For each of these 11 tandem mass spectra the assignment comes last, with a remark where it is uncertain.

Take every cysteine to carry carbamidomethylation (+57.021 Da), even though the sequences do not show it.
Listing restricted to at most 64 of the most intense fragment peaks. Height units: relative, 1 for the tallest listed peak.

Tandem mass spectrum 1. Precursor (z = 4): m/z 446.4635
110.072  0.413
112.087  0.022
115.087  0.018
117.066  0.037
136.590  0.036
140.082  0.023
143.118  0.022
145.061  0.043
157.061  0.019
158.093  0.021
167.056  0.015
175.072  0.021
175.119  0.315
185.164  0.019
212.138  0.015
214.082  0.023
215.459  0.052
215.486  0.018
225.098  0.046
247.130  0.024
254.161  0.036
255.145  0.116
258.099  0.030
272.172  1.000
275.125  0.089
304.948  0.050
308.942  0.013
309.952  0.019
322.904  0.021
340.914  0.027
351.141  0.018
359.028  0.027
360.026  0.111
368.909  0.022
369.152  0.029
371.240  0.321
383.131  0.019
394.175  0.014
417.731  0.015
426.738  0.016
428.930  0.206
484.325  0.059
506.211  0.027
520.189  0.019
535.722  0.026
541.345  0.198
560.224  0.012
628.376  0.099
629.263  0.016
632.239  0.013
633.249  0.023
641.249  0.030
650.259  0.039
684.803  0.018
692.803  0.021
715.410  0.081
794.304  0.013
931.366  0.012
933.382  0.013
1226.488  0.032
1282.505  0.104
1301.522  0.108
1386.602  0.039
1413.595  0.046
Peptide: DENQLYIFADDSVPR isolated at M+1
Probability correct: 0.30
Fragment matches:
110.072  0.413 none
112.087  0.022 Imm-R-NH3
115.087  0.018 none
117.066  0.037 none
136.590  0.036 y2++
140.082  0.023 none
143.118  0.022 none
145.061  0.043 none
157.061  0.019 none
158.093  0.021 y1-NH3
167.056  0.015 none
175.072  0.021 none
175.119  0.315 y1
185.164  0.019 none
212.138  0.015 none
214.082  0.023 none
215.459  0.052 none
215.486  0.018 none
225.098  0.046 none
247.130  0.024 none
254.161  0.036 y2-H2O
255.145  0.116 y2-NH3
258.099  0.030 none
272.172  1.000 y2
275.125  0.089 none
304.948  0.050 none
308.942  0.013 none
309.952  0.019 none
322.904  0.021 none
340.914  0.027 none
351.141  0.018 none
359.028  0.027 none
360.026  0.111 none
368.909  0.022 none
369.152  0.029 none
371.240  0.321 y3
383.131  0.019 none
394.175  0.014 none
417.731  0.015 none
426.738  0.016 none
428.930  0.206 none
484.325  0.059 none
506.211  0.027 none
520.189  0.019 none
535.722  0.026 none
541.345  0.198 none
560.224  0.012 none
628.376  0.099 none
629.263  0.016 none
632.239  0.013 none
633.249  0.023 none
641.249  0.030 none
650.259  0.039 none
684.803  0.018 none
692.803  0.021 none
715.410  0.081 none
794.304  0.013 none
931.366  0.012 none
933.382  0.013 none
1226.488  0.032 none
1282.505  0.104 none
1301.522  0.108 none
1386.602  0.039 none
1413.595  0.046 none

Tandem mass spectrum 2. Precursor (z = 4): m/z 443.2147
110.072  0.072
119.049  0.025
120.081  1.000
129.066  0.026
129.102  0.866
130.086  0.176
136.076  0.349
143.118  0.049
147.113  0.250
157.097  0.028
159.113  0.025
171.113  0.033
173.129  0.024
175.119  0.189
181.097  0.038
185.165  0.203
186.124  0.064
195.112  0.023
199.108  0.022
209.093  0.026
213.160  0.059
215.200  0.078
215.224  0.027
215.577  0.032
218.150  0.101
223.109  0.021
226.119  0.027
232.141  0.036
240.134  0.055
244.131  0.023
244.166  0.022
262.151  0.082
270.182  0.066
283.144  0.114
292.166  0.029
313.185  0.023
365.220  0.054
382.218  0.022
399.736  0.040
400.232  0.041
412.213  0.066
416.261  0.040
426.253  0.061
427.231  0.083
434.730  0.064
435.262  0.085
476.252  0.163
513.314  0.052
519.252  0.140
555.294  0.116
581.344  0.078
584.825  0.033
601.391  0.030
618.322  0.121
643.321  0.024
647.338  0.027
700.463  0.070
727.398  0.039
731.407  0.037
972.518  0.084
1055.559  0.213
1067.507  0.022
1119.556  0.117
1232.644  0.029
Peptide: FYKEEEKNEPE(-h2o)FAK
Probability correct: 0.35
Fragment matches:
110.072  0.072 none
119.049  0.025 none
120.081  1.000 Imm-F
129.066  0.026 none
129.102  0.866 y1-H2O
130.086  0.176 y1-NH3
136.076  0.349 Imm-Y
143.118  0.049 none
147.113  0.250 y1
157.097  0.028 none
159.113  0.025 none
171.113  0.033 none
173.129  0.024 none
175.119  0.189 none
181.097  0.038 none
185.165  0.203 none
186.124  0.064 none
195.112  0.023 none
199.108  0.022 none
209.093  0.026 none
213.160  0.059 none
215.200  0.078 none
215.224  0.027 none
215.577  0.032 none
218.150  0.101 y2
223.109  0.021 none
226.119  0.027 none
232.141  0.036 none
240.134  0.055 none
244.131  0.023 none
244.166  0.022 none
262.151  0.082 none
270.182  0.066 none
283.144  0.114 a2
292.166  0.029 none
313.185  0.023 none
365.220  0.054 y3
382.218  0.022 none
399.736  0.040 none
400.232  0.041 none
412.213  0.066 none
416.261  0.040 none
426.253  0.061 none
427.231  0.083 none
434.730  0.064 none
435.262  0.085 none
476.252  0.163 y4
513.314  0.052 none
519.252  0.140 none
555.294  0.116 y5-H2O
581.344  0.078 none
584.825  0.033 none
601.391  0.030 none
618.322  0.121 none
643.321  0.024 none
647.338  0.027 none
700.463  0.070 none
727.398  0.039 none
731.407  0.037 none
972.518  0.084 none
1055.559  0.213 none
1067.507  0.022 none
1119.556  0.117 none
1232.644  0.029 none

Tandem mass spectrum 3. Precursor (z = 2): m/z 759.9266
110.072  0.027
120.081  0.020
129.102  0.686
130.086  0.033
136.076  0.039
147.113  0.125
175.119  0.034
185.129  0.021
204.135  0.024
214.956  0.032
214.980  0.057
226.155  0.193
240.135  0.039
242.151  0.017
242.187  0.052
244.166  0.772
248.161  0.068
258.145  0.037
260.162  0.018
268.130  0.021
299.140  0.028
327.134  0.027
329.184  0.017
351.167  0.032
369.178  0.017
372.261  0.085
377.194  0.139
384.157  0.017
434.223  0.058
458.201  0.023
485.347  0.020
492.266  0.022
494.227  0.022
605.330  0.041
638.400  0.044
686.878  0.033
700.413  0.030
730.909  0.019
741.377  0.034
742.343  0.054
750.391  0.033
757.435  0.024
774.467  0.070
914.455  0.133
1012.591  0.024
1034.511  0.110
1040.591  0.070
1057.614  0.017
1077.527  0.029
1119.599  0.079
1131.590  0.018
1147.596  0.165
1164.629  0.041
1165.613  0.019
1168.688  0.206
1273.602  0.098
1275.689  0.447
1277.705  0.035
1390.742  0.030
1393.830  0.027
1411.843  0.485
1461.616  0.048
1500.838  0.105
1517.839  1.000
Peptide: unassigned

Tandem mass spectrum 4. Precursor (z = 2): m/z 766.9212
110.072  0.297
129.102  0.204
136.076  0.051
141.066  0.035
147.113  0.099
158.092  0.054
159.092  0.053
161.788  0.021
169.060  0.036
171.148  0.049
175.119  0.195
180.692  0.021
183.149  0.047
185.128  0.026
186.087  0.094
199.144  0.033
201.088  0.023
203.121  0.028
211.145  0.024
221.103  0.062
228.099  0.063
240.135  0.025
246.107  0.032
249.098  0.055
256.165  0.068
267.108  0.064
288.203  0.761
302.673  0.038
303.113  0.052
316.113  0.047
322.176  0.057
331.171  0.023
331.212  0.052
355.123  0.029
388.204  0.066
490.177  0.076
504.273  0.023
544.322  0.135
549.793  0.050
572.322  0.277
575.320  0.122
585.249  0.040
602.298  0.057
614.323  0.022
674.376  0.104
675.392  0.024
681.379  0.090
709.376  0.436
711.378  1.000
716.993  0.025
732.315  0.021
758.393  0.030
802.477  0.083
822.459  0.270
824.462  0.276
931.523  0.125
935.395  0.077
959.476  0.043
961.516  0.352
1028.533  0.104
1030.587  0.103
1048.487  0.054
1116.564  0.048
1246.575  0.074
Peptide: Q(-nh3)LPIHHIPGPEGVR
Probability correct: 0.70
Fragment matches:
110.072  0.297 Imm-H
129.102  0.204 none
136.076  0.051 none
141.066  0.035 none
147.113  0.099 none
158.092  0.054 y1-NH3
159.092  0.053 none
161.788  0.021 none
169.060  0.036 none
171.148  0.049 none
175.119  0.195 y1
180.692  0.021 none
183.149  0.047 int(LP-CO)
185.128  0.026 none
186.087  0.094 none
199.144  0.033 none
201.088  0.023 none
203.121  0.028 none
211.145  0.024 int(LP)
221.103  0.062 none
228.099  0.063 none
240.135  0.025 none
246.107  0.032 none
249.098  0.055 none
256.165  0.068 none
267.108  0.064 none
288.203  0.761 none
302.673  0.038 none
303.113  0.052 none
316.113  0.047 none
322.176  0.057 b3
331.171  0.023 none
331.212  0.052 y3
355.123  0.029 none
388.204  0.066 none
490.177  0.076 none
504.273  0.023 none
544.322  0.135 a5
549.793  0.050 y10++
572.322  0.277 b5
575.320  0.122 none
585.249  0.040 none
602.298  0.057 none
614.323  0.022 y6
674.376  0.104 none
675.392  0.024 none
681.379  0.090 a6
709.376  0.436 b6
711.378  1.000 y7
716.993  0.025 none
732.315  0.021 none
758.393  0.030 none
802.477  0.083 none
822.459  0.270 b7
824.462  0.276 y8
931.523  0.125 none
935.395  0.077 none
959.476  0.043 none
961.516  0.352 y9
1028.533  0.104 none
1030.587  0.103 none
1048.487  0.054 none
1116.564  0.048 none
1246.575  0.074 none

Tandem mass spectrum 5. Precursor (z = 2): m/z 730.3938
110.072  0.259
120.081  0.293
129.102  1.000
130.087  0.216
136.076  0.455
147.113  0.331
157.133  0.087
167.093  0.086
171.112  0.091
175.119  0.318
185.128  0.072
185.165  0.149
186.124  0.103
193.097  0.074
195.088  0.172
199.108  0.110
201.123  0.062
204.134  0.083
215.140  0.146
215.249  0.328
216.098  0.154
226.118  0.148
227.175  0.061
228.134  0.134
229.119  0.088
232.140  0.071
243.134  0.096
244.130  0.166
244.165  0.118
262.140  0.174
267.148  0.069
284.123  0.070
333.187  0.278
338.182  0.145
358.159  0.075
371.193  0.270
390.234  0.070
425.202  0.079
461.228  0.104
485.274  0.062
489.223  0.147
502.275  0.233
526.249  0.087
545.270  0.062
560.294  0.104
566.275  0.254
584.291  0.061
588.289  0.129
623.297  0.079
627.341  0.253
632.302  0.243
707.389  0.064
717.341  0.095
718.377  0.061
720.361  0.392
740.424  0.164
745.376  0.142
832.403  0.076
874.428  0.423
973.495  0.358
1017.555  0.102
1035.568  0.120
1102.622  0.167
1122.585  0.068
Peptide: LEDLRIPPTYS(fo)K
Probability correct: 0.90
Modifications: formylation on S11
Molecular formula: C66H106N16O21
Calculated mass: 1458.7718 Da
Fragment matches:
110.072  0.259 none
120.081  0.293 none
129.102  1.000 y1-H2O
130.087  0.216 y1-NH3
136.076  0.455 Imm-Y
147.113  0.331 y1
157.133  0.087 none
167.093  0.086 none
171.112  0.091 none
175.119  0.318 none
185.128  0.072 none
185.165  0.149 none
186.124  0.103 none
193.097  0.074 none
195.088  0.172 none
199.108  0.110 none
201.123  0.062 none
204.134  0.083 none
215.140  0.146 a2
215.249  0.328 none
216.098  0.154 none
226.118  0.148 none
227.175  0.061 none
228.134  0.134 none
229.119  0.088 none
232.140  0.071 none
243.134  0.096 b2
244.130  0.166 y2-H2O
244.165  0.118 none
262.140  0.174 y2
267.148  0.069 none
284.123  0.070 none
333.187  0.278 none
338.182  0.145 none
358.159  0.075 b3
371.193  0.270 none
390.234  0.070 none
425.202  0.079 y3
461.228  0.104 none
485.274  0.062 none
489.223  0.147 none
502.275  0.233 none
526.249  0.087 y4
545.270  0.062 none
560.294  0.104 none
566.275  0.254 none
584.291  0.061 none
588.289  0.129 none
623.297  0.079 y5
627.341  0.253 b5
632.302  0.243 none
707.389  0.064 none
717.341  0.095 none
718.377  0.061 none
720.361  0.392 y6
740.424  0.164 b6
745.376  0.142 none
832.403  0.076 none
874.428  0.423 none
973.495  0.358 none
1017.555  0.102 b9-H2O
1035.568  0.120 b9
1102.622  0.167 y9
1122.585  0.068 none

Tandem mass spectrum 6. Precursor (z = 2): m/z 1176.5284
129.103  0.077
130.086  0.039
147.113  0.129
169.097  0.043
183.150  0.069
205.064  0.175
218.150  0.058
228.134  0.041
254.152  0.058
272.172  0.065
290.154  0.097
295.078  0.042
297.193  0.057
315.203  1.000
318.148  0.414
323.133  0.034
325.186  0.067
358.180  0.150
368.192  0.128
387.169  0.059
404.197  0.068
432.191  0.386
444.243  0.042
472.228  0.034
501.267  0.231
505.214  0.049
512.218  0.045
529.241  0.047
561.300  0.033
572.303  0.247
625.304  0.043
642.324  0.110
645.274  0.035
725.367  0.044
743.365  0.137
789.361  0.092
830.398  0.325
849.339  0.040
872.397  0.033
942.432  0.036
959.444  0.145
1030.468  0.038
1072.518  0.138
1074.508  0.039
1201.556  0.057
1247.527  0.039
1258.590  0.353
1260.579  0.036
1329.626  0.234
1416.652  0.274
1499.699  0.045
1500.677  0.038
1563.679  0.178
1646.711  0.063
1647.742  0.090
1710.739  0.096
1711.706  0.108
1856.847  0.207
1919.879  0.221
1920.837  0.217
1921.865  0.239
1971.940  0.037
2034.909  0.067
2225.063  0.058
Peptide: M(ox)GINPIMM(diox)SAGELESGNAGEPAK
Probability correct: 0.60
Other contenders: M(ox)GINPIM(diox)MSAGELESGNAGEPAK [0.30]
Fragment matches (top candidate):
129.103  0.077 y1-H2O
130.086  0.039 y1-NH3
147.113  0.129 y1
169.097  0.043 int(PA)
183.150  0.069 none
205.064  0.175 b2
218.150  0.058 y2
228.134  0.041 int(IN)
254.152  0.058 b3-CH4SO
272.172  0.065 none
290.154  0.097 a3
295.078  0.042 int(MM(diox))
297.193  0.057 y3-H2O
315.203  1.000 y3
318.148  0.414 b3
323.133  0.034 none
325.186  0.067 int(INP)
358.180  0.150 none
368.192  0.128 b4-CH4SO
387.169  0.059 none
404.197  0.068 a4
432.191  0.386 b4
444.243  0.042 y4
472.228  0.034 none
501.267  0.231 y5
505.214  0.049 int(PIMM(diox))
512.218  0.045 b5-NH3
529.241  0.047 b5
561.300  0.033 none
572.303  0.247 y6
625.304  0.043 b6-NH3
642.324  0.110 b6
645.274  0.035 none
725.367  0.044 y8-H2O
743.365  0.137 y8
789.361  0.092 none
830.398  0.325 y9
849.339  0.040 none
872.397  0.033 b8-CH4SO
942.432  0.036 none
959.444  0.145 y10
1030.468  0.038 b10-CH4SO
1072.518  0.138 y11
1074.508  0.039 y21++
1201.556  0.057 y12
1247.527  0.039 none
1258.590  0.353 y13
1260.579  0.036 none
1329.626  0.234 y14
1416.652  0.274 y15
1499.699  0.045 none
1500.677  0.038 none
1563.679  0.178 none
1646.711  0.063 none
1647.742  0.090 none
1710.739  0.096 y17
1711.706  0.108 none
1856.847  0.207 none
1919.879  0.221 none
1920.837  0.217 y19
1921.865  0.239 none
1971.940  0.037 none
2034.909  0.067 y20
2225.063  0.058 none

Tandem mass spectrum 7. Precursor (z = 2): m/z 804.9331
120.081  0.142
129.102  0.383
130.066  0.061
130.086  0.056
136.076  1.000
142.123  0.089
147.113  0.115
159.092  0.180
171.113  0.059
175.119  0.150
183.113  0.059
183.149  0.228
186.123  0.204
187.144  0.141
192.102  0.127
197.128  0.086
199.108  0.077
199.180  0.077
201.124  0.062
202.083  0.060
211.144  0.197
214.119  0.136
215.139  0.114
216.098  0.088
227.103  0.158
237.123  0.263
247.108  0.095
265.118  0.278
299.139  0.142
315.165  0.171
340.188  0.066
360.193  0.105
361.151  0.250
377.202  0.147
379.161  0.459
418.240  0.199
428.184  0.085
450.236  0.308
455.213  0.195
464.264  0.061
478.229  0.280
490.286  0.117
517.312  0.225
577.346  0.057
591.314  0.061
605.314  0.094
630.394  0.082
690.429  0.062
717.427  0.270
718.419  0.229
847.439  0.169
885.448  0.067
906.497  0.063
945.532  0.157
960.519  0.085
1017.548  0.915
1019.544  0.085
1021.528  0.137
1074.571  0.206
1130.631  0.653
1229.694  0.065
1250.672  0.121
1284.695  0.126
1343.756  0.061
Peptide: YTNVLGLELDLTEK isolated at M+1
Probability correct: 0.99
Modifications: none
Molecular formula: C72H118N16O25
Calculated mass: 1606.8454 Da
From protein: Glutaredoxin-dependent peroxiredoxin (LOC100834317, I1HQB6)
Position in protein: 108-121
Fragment matches:
120.081  0.142 none
129.102  0.383 y1-H2O
130.066  0.061 none
130.086  0.056 y1-NH3
136.076  1.000 Imm-Y
142.123  0.089 none
147.113  0.115 y1
159.092  0.180 none
171.113  0.059 int(LG)
175.119  0.150 none
183.113  0.059 none
183.149  0.228 none
186.123  0.204 int(NV-CO)
187.144  0.141 int(LT-CO)
192.102  0.127 none
197.128  0.086 int(LT-H2O)
199.108  0.077 none
199.180  0.077 none
201.124  0.062 none
202.083  0.060 none
211.144  0.197 none
214.119  0.136 int(NV)
215.139  0.114 int(LT)
216.098  0.088 int(TN)
227.103  0.158 none
237.123  0.263 a2
247.108  0.095 b2-H2O
265.118  0.278 b2
299.139  0.142 none
315.165  0.171 int(TNV)
340.188  0.066 none
360.193  0.105 none
361.151  0.250 b3-H2O
377.202  0.147 y3
379.161  0.459 b3
418.240  0.199 none
428.184  0.085 none
450.236  0.308 a4
455.213  0.195 none
464.264  0.061 none
478.229  0.280 b4
490.286  0.117 y4
517.312  0.225 none
577.346  0.057 none
591.314  0.061 b5
605.314  0.094 y5
630.394  0.082 none
690.429  0.062 none
717.427  0.270 none
718.419  0.229 none
847.439  0.169 y7
885.448  0.067 none
906.497  0.063 none
945.532  0.157 none
960.519  0.085 y8
1017.548  0.915 y9
1019.544  0.085 none
1021.528  0.137 none
1074.571  0.206 none
1130.631  0.653 y10
1229.694  0.065 y11
1250.672  0.121 none
1284.695  0.126 none
1343.756  0.061 y12

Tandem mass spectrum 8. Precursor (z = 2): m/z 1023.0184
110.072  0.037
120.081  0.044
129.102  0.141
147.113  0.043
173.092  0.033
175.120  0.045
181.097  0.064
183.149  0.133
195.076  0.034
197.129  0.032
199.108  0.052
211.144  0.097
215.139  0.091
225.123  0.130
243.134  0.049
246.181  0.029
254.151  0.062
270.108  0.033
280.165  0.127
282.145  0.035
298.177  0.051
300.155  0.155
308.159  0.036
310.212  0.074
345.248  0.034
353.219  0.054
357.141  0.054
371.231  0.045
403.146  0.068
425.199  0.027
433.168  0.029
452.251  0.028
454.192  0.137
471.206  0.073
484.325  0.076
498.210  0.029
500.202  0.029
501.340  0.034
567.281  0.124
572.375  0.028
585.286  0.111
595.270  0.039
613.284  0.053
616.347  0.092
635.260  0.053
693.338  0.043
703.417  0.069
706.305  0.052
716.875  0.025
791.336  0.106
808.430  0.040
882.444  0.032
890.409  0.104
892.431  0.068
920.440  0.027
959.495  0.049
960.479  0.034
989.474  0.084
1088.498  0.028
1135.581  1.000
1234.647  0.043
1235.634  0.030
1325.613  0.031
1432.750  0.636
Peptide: ATDS(fo)PLPTVPGYDMAGVVVK
Probability correct: 0.85
Modifications: formylation on S4
Molecular formula: C91H145N21O30S
Calculated mass: 2044.0187 Da
From protein: Enoyl reductase (ER) domain-containing protein (LOC100825430, I1I6Q9)
Position in protein: 129-148
Fragment matches:
110.072  0.037 none
120.081  0.044 none
129.102  0.141 y1-H2O
147.113  0.043 y1
173.092  0.033 b2
175.120  0.045 none
181.097  0.064 int(PT-H2O)
183.149  0.133 int(PL-CO)
195.076  0.034 none
197.129  0.032 int(VP)
199.108  0.052 int(PT)
211.144  0.097 int(PL)
215.139  0.091 none
225.123  0.130 none
243.134  0.049 none
246.181  0.029 y2
254.151  0.062 int(VPG)
270.108  0.033 b3-H2O
280.165  0.127 int(PTV-H2O)
282.145  0.035 none
298.177  0.051 int(PTV)
300.155  0.155 none
308.159  0.036 none
310.212  0.074 none
345.248  0.034 y3
353.219  0.054 none
357.141  0.054 none
371.231  0.045 none
403.146  0.068 b4
425.199  0.027 none
433.168  0.029 int(PGYD)
452.251  0.028 int(PTVPG)
454.192  0.137 none
471.206  0.073 none
484.325  0.076 none
498.210  0.029 none
500.202  0.029 b5
501.340  0.034 y5
567.281  0.124 none
572.375  0.028 y6
585.286  0.111 a6
595.270  0.039 b6-H2O
613.284  0.053 b6
616.347  0.092 none
635.260  0.053 none
693.338  0.043 none
703.417  0.069 y7
706.305  0.052 none
716.875  0.025 y14++
791.336  0.106 none
808.430  0.040 none
882.444  0.032 none
890.409  0.104 none
892.431  0.068 none
920.440  0.027 none
959.495  0.049 none
960.479  0.034 none
989.474  0.084 none
1088.498  0.028 none
1135.581  1.000 y11
1234.647  0.043 y12
1235.634  0.030 none
1325.613  0.031 none
1432.750  0.636 y14

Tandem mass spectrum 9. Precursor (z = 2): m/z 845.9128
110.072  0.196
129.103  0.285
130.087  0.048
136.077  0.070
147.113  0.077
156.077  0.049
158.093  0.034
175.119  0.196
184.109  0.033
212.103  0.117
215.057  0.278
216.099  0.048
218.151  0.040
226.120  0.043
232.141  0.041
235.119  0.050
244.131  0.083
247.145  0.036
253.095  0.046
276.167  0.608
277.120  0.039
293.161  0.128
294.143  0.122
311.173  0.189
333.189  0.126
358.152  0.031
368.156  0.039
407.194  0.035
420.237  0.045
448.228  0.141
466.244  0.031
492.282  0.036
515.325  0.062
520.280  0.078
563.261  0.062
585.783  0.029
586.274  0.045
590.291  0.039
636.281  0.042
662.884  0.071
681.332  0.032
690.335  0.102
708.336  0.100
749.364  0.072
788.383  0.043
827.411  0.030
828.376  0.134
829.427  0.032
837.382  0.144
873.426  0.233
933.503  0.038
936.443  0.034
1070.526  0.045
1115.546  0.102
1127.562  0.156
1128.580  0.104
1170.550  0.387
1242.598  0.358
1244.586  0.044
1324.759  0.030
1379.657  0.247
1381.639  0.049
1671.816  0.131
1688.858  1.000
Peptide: KDLYPHVEPYDTGR isolated at M+1
Probability correct: 0.99
Modifications: none
Molecular formula: C76H112N20O24
Calculated mass: 1688.8158 Da
From protein: Proline iminopeptidase (LOC100832852, A0A0Q3IHT0)
Position in protein: 108-121
Fragment matches:
110.072  0.196 Imm-H
129.103  0.285 none
130.087  0.048 none
136.077  0.070 Imm-Y
147.113  0.077 none
156.077  0.049 none
158.093  0.034 y1-NH3
175.119  0.196 y1
184.109  0.033 none
212.103  0.117 none
215.057  0.278 none
216.099  0.048 none
218.151  0.040 none
226.120  0.043 b2-H2O
232.141  0.041 y2
235.119  0.050 none
244.131  0.083 b2
247.145  0.036 none
253.095  0.046 none
276.167  0.608 none
277.120  0.039 none
293.161  0.128 none
294.143  0.122 none
311.173  0.189 none
333.189  0.126 y3
358.152  0.031 none
368.156  0.039 none
407.194  0.035 none
420.237  0.045 none
448.228  0.141 none
466.244  0.031 none
492.282  0.036 a4
515.325  0.062 none
520.280  0.078 b4
563.261  0.062 none
585.783  0.029 y10++
586.274  0.045 none
590.291  0.039 none
636.281  0.042 none
662.884  0.071 none
681.332  0.032 none
690.335  0.102 none
708.336  0.100 y6
749.364  0.072 b13-H2O++
788.383  0.043 none
827.411  0.030 none
828.376  0.134 none
829.427  0.032 none
837.382  0.144 y7
873.426  0.233 none
933.503  0.038 none
936.443  0.034 y8
1070.526  0.045 none
1115.546  0.102 none
1127.562  0.156 none
1128.580  0.104 none
1170.550  0.387 y10
1242.598  0.358 b10
1244.586  0.044 none
1324.759  0.030 none
1379.657  0.247 none
1381.639  0.049 none
1671.816  0.131 none
1688.858  1.000 none

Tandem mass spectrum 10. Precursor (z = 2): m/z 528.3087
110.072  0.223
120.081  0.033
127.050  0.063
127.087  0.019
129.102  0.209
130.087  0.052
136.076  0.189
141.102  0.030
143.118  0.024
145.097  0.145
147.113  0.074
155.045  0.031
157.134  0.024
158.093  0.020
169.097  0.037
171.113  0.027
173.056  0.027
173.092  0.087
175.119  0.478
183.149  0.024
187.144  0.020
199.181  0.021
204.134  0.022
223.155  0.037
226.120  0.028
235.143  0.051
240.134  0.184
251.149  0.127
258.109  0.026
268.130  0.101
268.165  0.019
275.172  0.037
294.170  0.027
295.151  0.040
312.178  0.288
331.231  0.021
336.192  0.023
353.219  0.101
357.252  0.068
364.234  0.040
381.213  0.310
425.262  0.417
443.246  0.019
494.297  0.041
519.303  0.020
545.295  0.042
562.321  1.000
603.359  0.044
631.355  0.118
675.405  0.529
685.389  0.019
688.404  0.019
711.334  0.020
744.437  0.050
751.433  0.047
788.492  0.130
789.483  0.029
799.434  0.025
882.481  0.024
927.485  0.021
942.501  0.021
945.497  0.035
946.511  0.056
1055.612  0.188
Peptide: LTPLS(-h2o)HHLR
Probability correct: 0.60
Other contenders: LTPS(-h2o)LHHLR [0.15]
Fragment matches (top candidate):
110.072  0.223 Imm-H
120.081  0.033 none
127.050  0.063 none
127.087  0.019 none
129.102  0.209 none
130.087  0.052 none
136.076  0.189 none
141.102  0.030 none
143.118  0.024 none
145.097  0.145 none
147.113  0.074 none
155.045  0.031 none
157.134  0.024 none
158.093  0.020 y1-NH3
169.097  0.037 none
171.113  0.027 none
173.056  0.027 none
173.092  0.087 none
175.119  0.478 y1
183.149  0.024 none
187.144  0.020 a2
199.181  0.021 none
204.134  0.022 none
223.155  0.037 none
226.120  0.028 none
235.143  0.051 none
240.134  0.184 none
251.149  0.127 none
258.109  0.026 none
268.130  0.101 none
268.165  0.019 none
275.172  0.037 none
294.170  0.027 none
295.151  0.040 none
312.178  0.288 none
331.231  0.021 none
336.192  0.023 none
353.219  0.101 none
357.252  0.068 none
364.234  0.040 none
381.213  0.310 int(TPLS(-h2o))
425.262  0.417 y3
443.246  0.019 none
494.297  0.041 b5
519.303  0.020 precursor-H2O++
545.295  0.042 y4-NH3
562.321  1.000 y4
603.359  0.044 a6
631.355  0.118 b6
675.405  0.529 none
685.389  0.019 none
688.404  0.019 none
711.334  0.020 none
744.437  0.050 none
751.433  0.047 none
788.492  0.130 none
789.483  0.029 none
799.434  0.025 none
882.481  0.024 none
927.485  0.021 none
942.501  0.021 none
945.497  0.035 none
946.511  0.056 none
1055.612  0.188 precursor

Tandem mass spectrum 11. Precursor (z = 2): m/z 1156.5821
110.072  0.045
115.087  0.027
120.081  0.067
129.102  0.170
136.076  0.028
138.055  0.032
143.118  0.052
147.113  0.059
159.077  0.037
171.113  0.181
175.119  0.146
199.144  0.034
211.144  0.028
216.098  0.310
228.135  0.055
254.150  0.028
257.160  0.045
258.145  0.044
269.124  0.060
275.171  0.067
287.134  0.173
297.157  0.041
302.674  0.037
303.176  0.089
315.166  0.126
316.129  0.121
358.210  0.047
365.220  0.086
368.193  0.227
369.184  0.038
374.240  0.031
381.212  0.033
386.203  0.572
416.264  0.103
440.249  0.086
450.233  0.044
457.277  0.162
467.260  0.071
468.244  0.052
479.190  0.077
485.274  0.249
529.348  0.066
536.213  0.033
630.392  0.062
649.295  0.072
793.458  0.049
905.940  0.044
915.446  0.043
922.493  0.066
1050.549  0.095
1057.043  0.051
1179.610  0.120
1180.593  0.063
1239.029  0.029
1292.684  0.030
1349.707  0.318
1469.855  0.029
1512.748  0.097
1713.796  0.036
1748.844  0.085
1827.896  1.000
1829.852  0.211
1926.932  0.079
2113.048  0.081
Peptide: VASQVPW(diox)YGIEQEYTLLQR
Probability correct: 0.90
Modifications: dioxidation on W7
Molecular formula: C105H158N26O33
Calculated mass: 2311.1485 Da
From protein: Glutamine synthetase (LOC100842712, I1J2T4)
Position in protein: 177-195
Fragment matches:
110.072  0.045 none
115.087  0.027 none
120.081  0.067 none
129.102  0.170 none
136.076  0.028 Imm-Y
138.055  0.032 none
143.118  0.052 a2
147.113  0.059 none
159.077  0.037 int(AS)
171.113  0.181 b2
175.119  0.146 y1
199.144  0.034 none
211.144  0.028 none
216.098  0.310 int(SQ)
228.135  0.055 int(QV)
254.150  0.028 none
257.160  0.045 none
258.145  0.044 b3
269.124  0.060 int(ASQ-H2O)
275.171  0.067 none
287.134  0.173 int(ASQ)
297.157  0.041 int(SQV-H2O)
302.674  0.037 none
303.176  0.089 y2
315.166  0.126 int(SQV)
316.129  0.121 int(PW(diox))
358.210  0.047 a4
365.220  0.086 none
368.193  0.227 b4-H2O
369.184  0.038 b4-NH3
374.240  0.031 none
381.212  0.033 none
386.203  0.572 b4
416.264  0.103 y3
440.249  0.086 none
450.233  0.044 none
457.277  0.162 a5
467.260  0.071 b5-H2O
468.244  0.052 b5-NH3
479.190  0.077 int(PW(diox)Y)
485.274  0.249 b5
529.348  0.066 y4
536.213  0.033 int(PW(diox)YG)
630.392  0.062 y5
649.295  0.072 int(PW(diox)YGI)
793.458  0.049 y6
905.940  0.044 y14-NH3++
915.446  0.043 none
922.493  0.066 y7
1050.549  0.095 y8
1057.043  0.051 none
1179.610  0.120 y9
1180.593  0.063 none
1239.029  0.029 none
1292.684  0.030 y10
1349.707  0.318 y11
1469.855  0.029 none
1512.748  0.097 y12
1713.796  0.036 y13-NH3
1748.844  0.085 none
1827.896  1.000 y14
1829.852  0.211 none
1926.932  0.079 y15
2113.048  0.081 none

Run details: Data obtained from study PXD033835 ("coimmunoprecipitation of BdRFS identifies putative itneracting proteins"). The sample was obtained from Brachypodium distachyon. The study looks for proteins that interact with the Brachypodium distachyon Regulator of Stress and Flowering protein (BdRFS) in healthy leaf tissue. An N-terminally His-SUMO-tagged BdRFS, truncated by its first 45 residues to make it soluble, was used as bait for co-immunoprecipitation, and the eluted proteins were identified by LC-MS/MS. Proteins were digested with trypsin. Acquired on Q Exactive HF. Multiply charged fragments may be listed at their singly charged m/z, since the data were charge-deconvoluted.